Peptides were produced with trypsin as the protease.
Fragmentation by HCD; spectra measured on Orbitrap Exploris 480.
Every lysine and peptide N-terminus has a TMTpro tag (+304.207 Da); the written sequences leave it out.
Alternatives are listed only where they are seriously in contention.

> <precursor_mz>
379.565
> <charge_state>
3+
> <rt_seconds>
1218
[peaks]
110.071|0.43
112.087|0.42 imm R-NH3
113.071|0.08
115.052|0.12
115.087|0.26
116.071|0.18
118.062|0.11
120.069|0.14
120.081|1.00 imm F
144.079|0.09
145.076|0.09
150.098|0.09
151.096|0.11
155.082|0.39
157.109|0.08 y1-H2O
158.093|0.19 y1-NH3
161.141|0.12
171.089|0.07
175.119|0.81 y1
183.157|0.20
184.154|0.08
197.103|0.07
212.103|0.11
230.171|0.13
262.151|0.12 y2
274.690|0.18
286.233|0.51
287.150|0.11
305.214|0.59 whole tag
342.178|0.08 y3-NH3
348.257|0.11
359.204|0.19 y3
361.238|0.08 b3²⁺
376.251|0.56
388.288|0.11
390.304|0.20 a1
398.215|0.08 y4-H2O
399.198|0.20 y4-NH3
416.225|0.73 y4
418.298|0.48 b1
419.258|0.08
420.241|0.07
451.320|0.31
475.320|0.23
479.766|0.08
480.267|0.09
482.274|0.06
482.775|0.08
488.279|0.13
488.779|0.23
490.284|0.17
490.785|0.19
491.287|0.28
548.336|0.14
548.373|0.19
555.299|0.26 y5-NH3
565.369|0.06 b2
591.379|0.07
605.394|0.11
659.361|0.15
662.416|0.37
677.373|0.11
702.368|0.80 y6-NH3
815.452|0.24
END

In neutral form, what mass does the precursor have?
Applying (m/z − 1.00728) × 3 yields 1135.673 Da.

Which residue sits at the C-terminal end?
Residue: arginine (R).

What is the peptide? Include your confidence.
{"LFRGPSR": "99%"}

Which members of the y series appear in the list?
y1, y2, y3 and y4.